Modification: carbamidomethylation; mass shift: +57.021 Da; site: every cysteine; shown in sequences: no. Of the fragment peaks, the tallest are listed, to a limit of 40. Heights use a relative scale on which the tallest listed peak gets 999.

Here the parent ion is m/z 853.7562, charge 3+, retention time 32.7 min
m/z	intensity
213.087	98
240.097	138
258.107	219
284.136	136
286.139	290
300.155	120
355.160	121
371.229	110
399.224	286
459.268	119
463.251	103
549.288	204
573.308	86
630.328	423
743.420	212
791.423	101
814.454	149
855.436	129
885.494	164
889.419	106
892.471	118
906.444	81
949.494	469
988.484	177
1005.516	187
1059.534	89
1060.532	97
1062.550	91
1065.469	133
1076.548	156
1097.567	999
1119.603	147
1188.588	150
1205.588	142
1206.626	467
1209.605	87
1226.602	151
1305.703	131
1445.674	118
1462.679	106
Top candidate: QLGHNLENVAEQEPDAALGNGGLGR 99%
Mods: none
Calculated monoisotopic mass: 2558.2473 Da
Precursor error: -0.2 ppm
Backbone bonds with an ion: 12 of 24
Neutral mass: 2558.247 Da
Order not fixed by the main ion series: Q1-N8, P14-D15, G21-R25
What each peak is:
213.087	98	internal PD
240.097	138	internal EQ-H2O
258.107	219	internal EQ
284.136	136	?
286.139	290	?
300.155	120	internal VAE
355.160	121	internal QEP
371.229	110	?
399.224	286	y9-NH3²⁺
459.268	119	y5
463.251	103	?
549.288	204	y12²⁺
573.308	86	y6
630.328	423	y7
743.420	212	y8
791.423	101	?
814.454	149	y9
855.436	129	?
885.494	164	y10
889.419	106	b8-NH3
892.471	118	?
906.444	81	b8
949.494	469	?
988.484	177	b9-NH3
1005.516	187	b9
1059.534	89	b10-NH3
1060.532	97	b10-NH3 isotope
1062.550	91	?
1065.469	133	?
1076.548	156	b10
1097.567	999	y12
1119.603	147	?
1188.588	150	?
1205.588	142	b11
1206.626	467	?
1209.605	87	y13-NH3
1226.602	151	y13
1305.703	131	?
1445.674	118	b13-NH3
1462.679	106	b13

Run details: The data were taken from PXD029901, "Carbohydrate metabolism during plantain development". Organism of origin: Musa AAB Group. Recorded for this sample: material: fruit pulp; extract: phenol extraction, ammonium acetate precipitation, tryptic digest. For digestion, trypsin was used. What were the spectra measured on? Q Exactive.